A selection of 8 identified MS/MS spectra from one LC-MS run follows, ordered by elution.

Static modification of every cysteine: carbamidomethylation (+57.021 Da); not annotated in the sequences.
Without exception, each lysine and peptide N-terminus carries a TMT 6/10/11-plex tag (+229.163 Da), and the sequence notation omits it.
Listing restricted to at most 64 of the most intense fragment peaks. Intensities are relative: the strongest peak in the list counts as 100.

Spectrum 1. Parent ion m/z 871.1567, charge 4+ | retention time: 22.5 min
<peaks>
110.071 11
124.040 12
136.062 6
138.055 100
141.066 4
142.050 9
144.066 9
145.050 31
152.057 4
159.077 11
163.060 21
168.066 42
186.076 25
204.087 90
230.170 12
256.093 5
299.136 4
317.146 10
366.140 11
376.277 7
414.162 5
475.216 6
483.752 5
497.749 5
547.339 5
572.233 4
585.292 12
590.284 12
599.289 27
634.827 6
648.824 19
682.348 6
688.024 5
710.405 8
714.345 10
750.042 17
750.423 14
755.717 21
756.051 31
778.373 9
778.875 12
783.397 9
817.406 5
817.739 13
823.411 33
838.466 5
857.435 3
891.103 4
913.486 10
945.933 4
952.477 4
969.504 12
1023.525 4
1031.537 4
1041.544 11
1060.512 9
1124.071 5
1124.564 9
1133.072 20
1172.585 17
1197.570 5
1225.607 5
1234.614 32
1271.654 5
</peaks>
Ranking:
1. SHTNTSHVMQYGNK, glycosylated (about 1420 Da of glycan, composition uncertain): very likely
Fragment ions: 138.055 -> HexNAc fragment; 204.087 -> HexNAc; 168.066 -> HexNAc-2H2O; 823.411 -> Y2+++; 1234.614 -> Y2++; 756.051 -> Y1+++ 13C; 186.076 -> HexNAc-H2O; 755.717 -> Y1+++; 1133.072 -> Y1++; 969.504 -> y6; 230.170 -> intact tag; 110.071 -> H immonium; 366.140 -> HexHexNAc; 317.146 -> int(TNT); 144.066 -> HexNAc fragment; 710.405 -> y4; 376.277 -> y1; 838.466 -> y5; 688.024 -> Y0+++; 547.339 -> y3; 497.749 -> b7++; 299.136 -> int(TNT-H2O); 1031.537 -> Y0++; 952.477 -> y6-NH3; 857.435 -> b6

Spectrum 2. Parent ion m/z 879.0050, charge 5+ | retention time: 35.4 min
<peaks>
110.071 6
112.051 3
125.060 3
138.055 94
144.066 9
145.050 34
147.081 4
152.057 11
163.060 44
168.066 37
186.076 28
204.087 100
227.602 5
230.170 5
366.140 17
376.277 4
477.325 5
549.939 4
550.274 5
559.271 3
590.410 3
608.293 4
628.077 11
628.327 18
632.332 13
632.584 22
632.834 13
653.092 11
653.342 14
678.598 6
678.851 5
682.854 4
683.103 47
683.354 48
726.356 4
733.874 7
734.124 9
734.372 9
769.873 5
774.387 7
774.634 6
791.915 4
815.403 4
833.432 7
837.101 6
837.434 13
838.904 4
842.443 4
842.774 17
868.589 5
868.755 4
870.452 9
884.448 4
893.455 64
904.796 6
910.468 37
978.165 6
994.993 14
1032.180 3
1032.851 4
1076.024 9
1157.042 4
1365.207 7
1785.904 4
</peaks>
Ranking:
1. KDTCAQECSHFNLTK with an N-glycan of about 1865 Da, composition not settled: very likely
Fragment ions: 204.087 -> HexNAc; 138.055 -> HexNAc fragment; 683.354 -> Y1++++ 13C; 683.103 -> Y1++++; 168.066 -> HexNAc-2H2O; 910.468 -> Y1+++; 186.076 -> HexNAc-H2O; 632.584 -> Y0++++ 13C; 366.140 -> HexHexNAc; 842.774 -> Y0+++; 632.834 -> Y0++++ 13C2; 632.332 -> Y0++++; 144.066 -> HexNAc fragment; 734.124 -> Y2++++ 13C; 1076.024 -> b14++; 734.372 -> Y2++++ 13C2; 733.874 -> Y2++++; 1365.207 -> Y1++; 774.387 -> Y3++++; 774.634 -> Y3++++ 13C; 110.071 -> H immonium; 978.165 -> Y2+++; 769.873 -> b9++; 477.325 -> y2; 230.170 -> intact tag; 608.293 -> b11+++; 376.277 -> y1; 726.356 -> b8++; 682.854 -> y9++; 590.410 -> y3; 1032.180 -> Y3+++; 559.271 -> b10+++

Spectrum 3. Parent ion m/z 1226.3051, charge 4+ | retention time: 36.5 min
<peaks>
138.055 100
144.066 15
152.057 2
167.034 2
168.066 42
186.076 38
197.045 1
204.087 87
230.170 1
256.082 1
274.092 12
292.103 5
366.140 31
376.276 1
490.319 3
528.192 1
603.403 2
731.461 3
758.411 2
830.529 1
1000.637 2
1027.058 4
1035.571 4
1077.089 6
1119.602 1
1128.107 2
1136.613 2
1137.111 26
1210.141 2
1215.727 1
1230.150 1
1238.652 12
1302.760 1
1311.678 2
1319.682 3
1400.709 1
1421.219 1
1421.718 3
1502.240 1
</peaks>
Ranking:
1. EASNHSSGAGLVQINK, glycosylated (about 2832 Da of glycan, composition uncertain): very likely
Fragment ions: 138.055 -> HexNAc fragment; 204.087 -> HexNAc; 168.066 -> HexNAc-2H2O; 186.076 -> HexNAc-H2O; 366.140 -> HexHexNAc; 1137.111 -> Y1++; 144.066 -> HexNAc fragment; 1238.652 -> Y2++; 1035.571 -> Y0++; 1319.682 -> Y3++; 731.461 -> y4; 490.319 -> y2; 1210.141 -> Y1+Fuc++; 603.403 -> y3; 1311.678 -> Y2+Fuc++; 758.411 -> Y1+++; 1000.637 -> y7; 376.276 -> y1; 830.529 -> y5; 1215.727 -> y10; 1400.709 -> Y4++; 1302.760 -> y11; 230.170 -> intact tag; 528.192 -> Hex2HexNAc

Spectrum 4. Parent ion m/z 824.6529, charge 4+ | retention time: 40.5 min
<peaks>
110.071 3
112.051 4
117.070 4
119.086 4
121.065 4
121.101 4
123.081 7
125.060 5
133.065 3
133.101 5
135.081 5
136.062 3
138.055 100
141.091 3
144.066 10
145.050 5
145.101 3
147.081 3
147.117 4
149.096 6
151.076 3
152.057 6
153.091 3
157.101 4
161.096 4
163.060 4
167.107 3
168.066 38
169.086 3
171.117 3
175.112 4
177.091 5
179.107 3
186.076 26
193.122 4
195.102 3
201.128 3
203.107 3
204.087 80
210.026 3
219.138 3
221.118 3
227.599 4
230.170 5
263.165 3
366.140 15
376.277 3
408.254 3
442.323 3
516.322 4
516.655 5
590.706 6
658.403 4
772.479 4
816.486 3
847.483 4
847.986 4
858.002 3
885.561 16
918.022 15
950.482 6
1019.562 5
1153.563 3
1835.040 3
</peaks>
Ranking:
1. LVTQTIPCNK carrying about 1664 Da of N-glycan of unsettled composition: very likely
Fragment ions: 138.055 -> HexNAc fragment; 204.087 -> HexNAc; 168.066 -> HexNAc-2H2O; 186.076 -> HexNAc-H2O; 885.561 -> b6; 918.022 -> Y1++; 366.140 -> HexHexNAc; 144.066 -> HexNAc fragment; 230.170 -> intact tag; 1019.562 -> Y2++; 772.479 -> b5; 376.277 -> y1; 442.323 -> b2; 1835.040 -> Y1; 816.486 -> Y0++

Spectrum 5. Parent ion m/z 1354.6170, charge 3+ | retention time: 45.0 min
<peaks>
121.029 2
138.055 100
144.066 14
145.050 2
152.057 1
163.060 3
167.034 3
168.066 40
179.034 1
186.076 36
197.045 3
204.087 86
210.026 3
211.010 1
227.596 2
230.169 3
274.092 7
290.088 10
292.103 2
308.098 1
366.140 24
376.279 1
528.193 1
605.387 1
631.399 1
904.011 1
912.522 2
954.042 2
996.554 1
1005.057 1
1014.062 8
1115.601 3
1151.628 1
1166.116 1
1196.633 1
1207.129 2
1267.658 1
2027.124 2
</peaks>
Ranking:
1. YLNETQQLTQK, glycosylated (about 2238 Da of glycan, composition uncertain): very likely
Fragment ions: 138.055 -> HexNAc fragment; 204.087 -> HexNAc; 168.066 -> HexNAc-2H2O; 186.076 -> HexNAc-H2O; 366.140 -> HexHexNAc; 144.066 -> HexNAc fragment; 1014.062 -> Y1++; 274.092 -> NeuAc-H2O; 1115.601 -> Y2++; 230.169 -> intact tag; 292.103 -> NeuAc; 912.522 -> Y0++; 2027.124 -> Y1; 1196.633 -> Y3++; 376.279 -> y1; 528.193 -> Hex2HexNAc; 605.387 -> y3

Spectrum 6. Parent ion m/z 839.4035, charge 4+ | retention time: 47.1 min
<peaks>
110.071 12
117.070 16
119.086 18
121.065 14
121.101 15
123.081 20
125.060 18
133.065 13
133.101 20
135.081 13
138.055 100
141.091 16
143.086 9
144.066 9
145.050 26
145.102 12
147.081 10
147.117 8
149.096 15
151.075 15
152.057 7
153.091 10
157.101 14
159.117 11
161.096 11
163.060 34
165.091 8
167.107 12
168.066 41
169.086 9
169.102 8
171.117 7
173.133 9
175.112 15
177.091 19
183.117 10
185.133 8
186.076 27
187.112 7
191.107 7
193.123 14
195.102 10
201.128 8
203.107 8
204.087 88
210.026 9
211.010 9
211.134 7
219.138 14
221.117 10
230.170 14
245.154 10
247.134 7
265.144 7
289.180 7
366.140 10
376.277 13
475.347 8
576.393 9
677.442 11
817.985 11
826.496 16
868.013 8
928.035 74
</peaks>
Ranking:
1. VFGSQNLTTVK with an N-glycan of about 1703 Da, composition not settled: very likely
Fragment ions: 138.055 -> HexNAc fragment; 204.087 -> HexNAc; 928.035 -> Y1++; 168.066 -> HexNAc-2H2O; 186.076 -> HexNAc-H2O; 826.496 -> Y0++; 230.170 -> intact tag; 376.277 -> y1; 677.442 -> y4; 366.140 -> HexHexNAc; 576.393 -> y3; 144.066 -> HexNAc fragment; 475.347 -> y2

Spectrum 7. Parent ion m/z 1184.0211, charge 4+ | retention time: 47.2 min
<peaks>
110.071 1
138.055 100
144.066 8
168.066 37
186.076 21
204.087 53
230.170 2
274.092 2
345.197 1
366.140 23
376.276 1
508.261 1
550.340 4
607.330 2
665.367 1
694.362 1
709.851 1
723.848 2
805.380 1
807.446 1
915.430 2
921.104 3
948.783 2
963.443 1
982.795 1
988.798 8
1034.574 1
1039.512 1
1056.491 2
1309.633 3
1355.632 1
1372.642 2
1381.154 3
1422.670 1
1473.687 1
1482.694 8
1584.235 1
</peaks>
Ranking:
1. DYVSINLCDHYGCVGNDSSK with an N-glycan of about 1972 Da, composition not settled: very likely
Fragment ions: 138.055 -> HexNAc fragment; 204.087 -> HexNAc; 168.066 -> HexNAc-2H2O; 366.140 -> HexHexNAc; 186.076 -> HexNAc-H2O; 988.798 -> Y1+++; 1482.694 -> Y1++; 144.066 -> HexNAc fragment; 550.340 -> y3; 1309.633 -> b9; 921.104 -> Y0+++; 1381.154 -> Y0++; 1056.491 -> Y2+++; 607.330 -> b3; 230.170 -> intact tag; 723.848 -> b10++; 694.362 -> b4; 345.197 -> b1; 1584.235 -> Y2++; 807.446 -> b5; 110.071 -> H immonium; 805.380 -> b11++; 1034.574 -> b7; 376.276 -> y1; 963.443 -> b14++; 508.261 -> b2; 665.367 -> y4

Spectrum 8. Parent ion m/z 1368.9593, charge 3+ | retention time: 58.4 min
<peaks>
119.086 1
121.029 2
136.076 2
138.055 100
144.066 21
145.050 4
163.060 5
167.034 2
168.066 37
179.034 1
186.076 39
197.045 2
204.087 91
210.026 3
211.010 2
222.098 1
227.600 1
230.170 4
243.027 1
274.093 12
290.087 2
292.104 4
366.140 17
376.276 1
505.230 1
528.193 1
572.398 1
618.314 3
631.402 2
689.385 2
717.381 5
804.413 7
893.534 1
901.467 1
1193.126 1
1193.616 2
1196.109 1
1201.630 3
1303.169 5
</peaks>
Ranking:
1. DCLVSPPFSYNGTYKPV plus an N-glycan near 1703 Da; its composition is open: very likely
Fragment ions: 138.055 -> HexNAc fragment; 204.087 -> HexNAc; 186.076 -> HexNAc-H2O; 168.066 -> HexNAc-2H2O; 144.066 -> HexNAc fragment; 366.140 -> HexHexNAc; 804.413 -> b5; 717.381 -> b4; 1303.169 -> Y1++; 230.170 -> intact tag; 618.314 -> b3; 1201.630 -> Y0++; 689.385 -> a4; 136.076 -> Y immonium; 901.467 -> b6; 528.193 -> Hex2HexNAc; 505.230 -> b2; 572.398 -> y3; 893.534 -> y6

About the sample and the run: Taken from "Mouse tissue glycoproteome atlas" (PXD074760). Taxonomy: Mus musculus. RIPA lysis, acetone precipitation, reduction/alkylation, trypsin digestion, TMT11plex labelling per tissue (5 male, 5 female, pooled reference), ZIC-HILIC glycopeptide enrichment; nanoLC on Aurora column, Orbitrap Exploris 240, positive DDA, stepped HCD for glycopeptides. Conditions of this sample: strain: C57BL/6N; material: small intestine; extract: glycopeptide enriched (ZIC-HILIC); sex: 5 male and 5 female mice plus pooled reference in one TMT set. Protein digestion was performed with trypsin. Precursors were fragmented using HCD; instrument: Orbitrap Exploris 240.